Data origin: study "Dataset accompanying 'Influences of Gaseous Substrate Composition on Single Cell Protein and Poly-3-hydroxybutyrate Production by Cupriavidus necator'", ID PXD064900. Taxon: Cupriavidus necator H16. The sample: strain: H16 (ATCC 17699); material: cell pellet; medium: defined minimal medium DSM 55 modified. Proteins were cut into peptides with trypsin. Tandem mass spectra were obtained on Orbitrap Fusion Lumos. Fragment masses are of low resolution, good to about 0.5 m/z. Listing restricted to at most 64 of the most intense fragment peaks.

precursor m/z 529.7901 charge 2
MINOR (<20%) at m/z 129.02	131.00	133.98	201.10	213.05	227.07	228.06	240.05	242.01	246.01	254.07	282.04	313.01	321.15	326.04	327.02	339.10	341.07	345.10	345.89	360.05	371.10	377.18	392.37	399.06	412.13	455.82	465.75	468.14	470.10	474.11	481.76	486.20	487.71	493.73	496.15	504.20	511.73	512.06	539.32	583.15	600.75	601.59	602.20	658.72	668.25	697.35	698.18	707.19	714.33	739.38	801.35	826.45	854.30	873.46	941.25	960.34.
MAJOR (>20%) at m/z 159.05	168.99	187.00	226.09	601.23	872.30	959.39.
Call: VSASLPKLED (0.99)
Modifications: none
Elemental formula: C46H79N11O17
Monoisotopic mass: 1057.5655 Da
Mass error: +0.1 ppm
Taxon: Cupriavidus necator
Precursor neutral mass: 1057.566 Da
Order not fixed by the main ion series: K7-E9
Fragment assignments:
601.23: y5
159.05: a2
187.00: b2
959.39: y9
872.30: y8
168.99: b2-H2O
801.35: y7
714.33: y6
873.46: y8 M+1
240.05: b3-H2O
486.20: y4-H2O
246.01: y2-NH3
960.34: y9 M+1
504.20: y4
583.15: y5-H2O
345.10: b4
133.98: y1
327.02: b4-H2O
697.35: y6-NH3
854.30: y8-H2O